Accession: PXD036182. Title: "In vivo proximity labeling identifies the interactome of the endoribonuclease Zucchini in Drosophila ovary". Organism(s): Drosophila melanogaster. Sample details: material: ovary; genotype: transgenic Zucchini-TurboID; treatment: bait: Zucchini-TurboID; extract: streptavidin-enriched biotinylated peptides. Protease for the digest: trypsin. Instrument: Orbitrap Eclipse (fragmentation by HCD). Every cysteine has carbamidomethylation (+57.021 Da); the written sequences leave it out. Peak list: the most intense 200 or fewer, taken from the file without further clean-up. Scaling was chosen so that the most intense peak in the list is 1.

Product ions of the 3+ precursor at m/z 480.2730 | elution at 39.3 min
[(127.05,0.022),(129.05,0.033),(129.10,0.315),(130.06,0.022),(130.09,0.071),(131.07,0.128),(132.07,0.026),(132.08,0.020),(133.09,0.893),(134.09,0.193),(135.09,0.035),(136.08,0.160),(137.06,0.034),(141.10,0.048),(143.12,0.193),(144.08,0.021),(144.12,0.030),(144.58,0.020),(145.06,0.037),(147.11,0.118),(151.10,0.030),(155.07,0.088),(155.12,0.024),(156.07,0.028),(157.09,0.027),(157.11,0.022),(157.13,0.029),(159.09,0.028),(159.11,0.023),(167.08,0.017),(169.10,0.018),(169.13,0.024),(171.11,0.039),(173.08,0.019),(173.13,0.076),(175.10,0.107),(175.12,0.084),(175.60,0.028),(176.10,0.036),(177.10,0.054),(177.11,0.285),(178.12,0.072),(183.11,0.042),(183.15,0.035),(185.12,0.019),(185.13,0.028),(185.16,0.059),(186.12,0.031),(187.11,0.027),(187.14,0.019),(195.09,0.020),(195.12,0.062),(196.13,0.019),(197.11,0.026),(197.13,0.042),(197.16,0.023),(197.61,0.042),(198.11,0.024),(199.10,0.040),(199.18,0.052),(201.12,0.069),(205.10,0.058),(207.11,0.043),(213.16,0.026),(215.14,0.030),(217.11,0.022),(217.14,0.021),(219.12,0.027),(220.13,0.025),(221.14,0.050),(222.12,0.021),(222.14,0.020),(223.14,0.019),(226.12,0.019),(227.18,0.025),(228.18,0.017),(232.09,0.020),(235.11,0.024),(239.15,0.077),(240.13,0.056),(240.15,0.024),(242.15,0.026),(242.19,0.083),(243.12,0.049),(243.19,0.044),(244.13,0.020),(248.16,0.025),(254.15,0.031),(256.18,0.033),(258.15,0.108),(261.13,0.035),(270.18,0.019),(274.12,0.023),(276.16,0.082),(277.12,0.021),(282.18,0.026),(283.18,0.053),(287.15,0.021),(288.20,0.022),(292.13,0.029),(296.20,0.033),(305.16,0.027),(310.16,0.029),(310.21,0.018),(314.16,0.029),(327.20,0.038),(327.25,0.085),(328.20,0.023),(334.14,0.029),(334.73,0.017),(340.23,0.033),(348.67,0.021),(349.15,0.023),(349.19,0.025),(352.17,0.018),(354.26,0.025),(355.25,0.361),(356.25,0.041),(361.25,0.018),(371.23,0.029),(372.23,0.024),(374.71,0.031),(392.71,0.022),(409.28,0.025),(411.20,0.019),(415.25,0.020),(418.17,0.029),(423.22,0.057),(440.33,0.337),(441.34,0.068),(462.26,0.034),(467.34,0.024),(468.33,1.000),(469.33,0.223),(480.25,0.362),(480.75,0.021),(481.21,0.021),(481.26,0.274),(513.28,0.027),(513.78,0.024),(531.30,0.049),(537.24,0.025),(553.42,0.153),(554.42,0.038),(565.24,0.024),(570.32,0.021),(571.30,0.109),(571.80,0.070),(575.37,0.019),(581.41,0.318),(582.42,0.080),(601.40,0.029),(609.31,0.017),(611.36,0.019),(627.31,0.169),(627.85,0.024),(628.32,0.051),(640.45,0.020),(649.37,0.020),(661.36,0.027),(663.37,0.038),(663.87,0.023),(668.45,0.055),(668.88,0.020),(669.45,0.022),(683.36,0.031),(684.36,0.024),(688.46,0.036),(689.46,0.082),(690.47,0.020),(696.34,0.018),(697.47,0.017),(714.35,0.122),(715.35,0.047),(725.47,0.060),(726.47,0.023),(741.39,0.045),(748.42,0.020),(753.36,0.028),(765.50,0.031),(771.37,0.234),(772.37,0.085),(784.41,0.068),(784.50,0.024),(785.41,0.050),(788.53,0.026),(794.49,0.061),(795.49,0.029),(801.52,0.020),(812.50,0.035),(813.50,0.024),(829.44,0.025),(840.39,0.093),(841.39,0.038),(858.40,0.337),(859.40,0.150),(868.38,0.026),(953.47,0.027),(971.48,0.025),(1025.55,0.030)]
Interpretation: RVVILSGSFGFEK
Posterior probability: 99%
Other possibilities: n/a
Mods: none; Chemical formula: C67H107N17O18; Monoisotopic mass: 1437.7980 Da; Precursor mass error: -0.6 ppm; Bond coverage: 10 of 12; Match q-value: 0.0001; Taxon: Drosophila melanogaster; Residues whose order the peaks leave open: R1-V2, F9-G10
Ions assigned:
m/z 127.05: internal SG-H2O
m/z 129.10: y1-H2O
m/z 130.09: y1-NH3
m/z 145.06: internal SG
m/z 147.11: y1
m/z 173.13: internal LS-CO
m/z 177.10: internal FG-CO
m/z 183.11: internal LS-H2O
m/z 185.16: internal VI-CO
m/z 199.18: internal IL-CO
m/z 201.12: internal LS
m/z 205.10: internal FG
m/z 207.11: internal SF-CO
m/z 213.16: internal VI
m/z 227.18: internal IL
m/z 232.09: internal SGS
m/z 235.11: internal SF
m/z 239.15: b2-NH3
m/z 240.15: b2-NH3+i
m/z 256.18: b2
m/z 258.15: y2-H2O
m/z 274.12: internal GSF-H2O
m/z 276.16: y2
m/z 277.12: internal FE
m/z 292.13: internal GSF
m/z 314.16: y5(2+)
m/z 327.25: a3
m/z 334.14: internal GFE
m/z 334.73: b6(2+)
m/z 348.67: y6-H2O(2+)
m/z 349.15: internal GSFG
m/z 352.17: internal FGF
m/z 355.25: b3
m/z 356.25: b3+i
m/z 371.23: internal ILSG
m/z 423.22: y3
m/z 440.33: a4
m/z 441.34: a4+i
m/z 468.33: b4
m/z 469.33: b4+i
m/z 481.21: internal FGFE
m/z 553.42: a5
m/z 554.42: a5+i
m/z 581.41: b5
m/z 582.42: b5+i
m/z 609.31: y5-H2O
m/z 627.31: y5
m/z 628.32: y5+i
m/z 640.45: a6
m/z 668.45: b6
m/z 669.45: b6+i
m/z 696.34: y6-H2O
m/z 697.47: a7
m/z 714.35: y6
m/z 715.35: y6+i
m/z 725.47: b7
m/z 726.47: b7+i
m/z 753.36: y7-H2O
m/z 771.37: y7
m/z 772.37: y7+i
m/z 784.50: a8
m/z 794.49: b8-H2O
m/z 795.49: b8-H2O+i
m/z 812.50: b8
m/z 813.50: b8+i
m/z 840.39: y8-H2O
m/z 841.39: y8-H2O+i
m/z 858.40: y8
m/z 859.40: y8+i
m/z 953.47: y9-H2O
m/z 971.48: y9